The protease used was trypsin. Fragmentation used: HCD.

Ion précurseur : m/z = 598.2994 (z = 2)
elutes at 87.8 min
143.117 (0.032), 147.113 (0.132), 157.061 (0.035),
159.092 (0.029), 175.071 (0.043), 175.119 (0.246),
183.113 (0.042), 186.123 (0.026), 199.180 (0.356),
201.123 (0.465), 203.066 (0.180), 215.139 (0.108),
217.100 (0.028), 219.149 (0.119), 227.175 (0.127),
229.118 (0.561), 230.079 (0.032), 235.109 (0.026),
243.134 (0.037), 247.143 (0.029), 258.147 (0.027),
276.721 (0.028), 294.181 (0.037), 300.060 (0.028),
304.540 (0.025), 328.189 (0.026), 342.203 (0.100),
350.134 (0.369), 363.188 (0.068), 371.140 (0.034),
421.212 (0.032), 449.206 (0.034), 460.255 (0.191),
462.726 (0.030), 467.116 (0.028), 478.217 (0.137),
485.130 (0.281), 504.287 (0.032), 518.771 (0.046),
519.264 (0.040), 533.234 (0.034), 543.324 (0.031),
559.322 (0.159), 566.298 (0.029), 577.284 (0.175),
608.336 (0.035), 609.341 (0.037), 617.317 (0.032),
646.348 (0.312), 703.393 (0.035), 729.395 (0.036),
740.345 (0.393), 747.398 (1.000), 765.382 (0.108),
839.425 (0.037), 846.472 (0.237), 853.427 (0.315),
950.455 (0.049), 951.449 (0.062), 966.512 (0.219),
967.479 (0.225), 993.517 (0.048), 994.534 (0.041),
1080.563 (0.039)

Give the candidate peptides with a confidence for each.
SDFVTSVAVDR
How sure: high

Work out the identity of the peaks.
175.119 is y1; 460.255 is y4; 559.322 is y5; 646.348 is y6; 747.398 is y7; 846.472 is y8; 993.517 is y9; 203.066 is b2; 350.134 is b3; 449.206 is b4; 729.395 is y7-18; 175.071 is a2; 421.212 is a4; 258.147 is int. SVA
Probable co-eluting peptide: VEIIYVDSEK, 2+, precursor 597.82. Ions: 147.113 is y1; 229.118 is b2; 342.203 is b3; 363.188 is y3; 478.217 is y4; 577.284 is y5; 740.345 is y6; 853.427 is y7; 966.512 is y8